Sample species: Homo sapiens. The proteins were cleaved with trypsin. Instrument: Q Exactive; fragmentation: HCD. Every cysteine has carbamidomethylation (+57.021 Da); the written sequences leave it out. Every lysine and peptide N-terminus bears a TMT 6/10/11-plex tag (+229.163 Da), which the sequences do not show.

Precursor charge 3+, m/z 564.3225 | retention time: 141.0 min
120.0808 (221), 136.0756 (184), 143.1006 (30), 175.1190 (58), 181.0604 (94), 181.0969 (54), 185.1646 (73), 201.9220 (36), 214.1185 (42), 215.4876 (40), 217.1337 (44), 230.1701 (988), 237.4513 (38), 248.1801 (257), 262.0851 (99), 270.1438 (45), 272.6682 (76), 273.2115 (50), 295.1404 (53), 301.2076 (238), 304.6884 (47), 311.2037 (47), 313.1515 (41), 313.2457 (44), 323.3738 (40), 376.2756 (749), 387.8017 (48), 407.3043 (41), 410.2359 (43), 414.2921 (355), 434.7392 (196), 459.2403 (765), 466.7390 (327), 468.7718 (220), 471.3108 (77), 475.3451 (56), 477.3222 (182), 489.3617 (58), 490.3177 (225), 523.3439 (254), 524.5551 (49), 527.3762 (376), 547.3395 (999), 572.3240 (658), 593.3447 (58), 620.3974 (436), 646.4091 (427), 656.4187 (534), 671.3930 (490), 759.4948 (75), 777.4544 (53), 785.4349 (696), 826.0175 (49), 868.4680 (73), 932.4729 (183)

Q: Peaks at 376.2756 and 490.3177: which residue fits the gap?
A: That is a gap of 114.0421, so it matches asparagine (N) (residue mass 114.0429).

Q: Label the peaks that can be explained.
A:
547.3395  y3+
230.1701  whole tag
459.2403  b2+
376.2756  y1+
785.4349  b5+
572.3240  b3+
671.3930  b4+
646.4091  y4+
490.3177  y2+
932.4729  b6+
262.0851  internal NM[+15.9949]
759.4948  y5+
868.4680  b6-CH4SO+
214.1185  internal VN

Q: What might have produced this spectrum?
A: NDIVNM[+15.9949]LVGNK (almost certain, 99%)

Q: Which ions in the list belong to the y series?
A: y1, y2, y3, y4 and y5.

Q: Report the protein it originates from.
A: Ras-related protein Rab-18 (RAB18, Q9NP72), residues 113 to 123.